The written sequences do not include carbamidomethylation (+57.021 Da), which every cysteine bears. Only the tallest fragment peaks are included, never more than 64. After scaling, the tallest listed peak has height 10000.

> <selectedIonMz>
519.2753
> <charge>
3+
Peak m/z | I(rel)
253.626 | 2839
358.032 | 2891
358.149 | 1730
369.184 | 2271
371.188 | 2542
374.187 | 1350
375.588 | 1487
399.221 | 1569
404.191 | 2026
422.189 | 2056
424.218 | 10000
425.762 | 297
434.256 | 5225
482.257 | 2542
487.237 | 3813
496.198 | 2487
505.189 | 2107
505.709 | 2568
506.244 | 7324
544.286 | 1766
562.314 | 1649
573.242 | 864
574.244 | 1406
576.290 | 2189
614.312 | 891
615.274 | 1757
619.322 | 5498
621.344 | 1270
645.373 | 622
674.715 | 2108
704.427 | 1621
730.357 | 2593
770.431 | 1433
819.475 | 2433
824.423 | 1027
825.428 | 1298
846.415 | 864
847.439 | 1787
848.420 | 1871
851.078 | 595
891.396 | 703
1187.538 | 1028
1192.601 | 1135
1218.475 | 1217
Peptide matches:
  HRPDLLDFQSLSK (0.99)
Formula: C69H110N20O21; Calculated monoisotopic mass: 1554.8154 Da; Explained intensity: 42%; Bond coverage: 6 of 12; Organism: Mus musculus; Observed mass: 1554.804 Da; Order not shown by the fragments: H1-D4, S10-K13
Labelled peaks: 253.626 (b4^2+), 369.184 (internal-RPD), 374.187 (b3-NH3), 404.191 (y7-NH3^2+), 424.218 (b7^2+), 434.256 (y4), 506.244 (b4), 562.314 (y5), 619.322 (b5), 824.423 (y7), 847.439 (b7)

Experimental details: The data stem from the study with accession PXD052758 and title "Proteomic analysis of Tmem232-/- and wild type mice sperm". Sample origin: Mus musculus. The enzyme used for digestion was trypsin. The spectra were recorded on timsTOF Pro. Peaks come from MaxQuant's processed lists, in which most multiply charged fragments are given as 1+.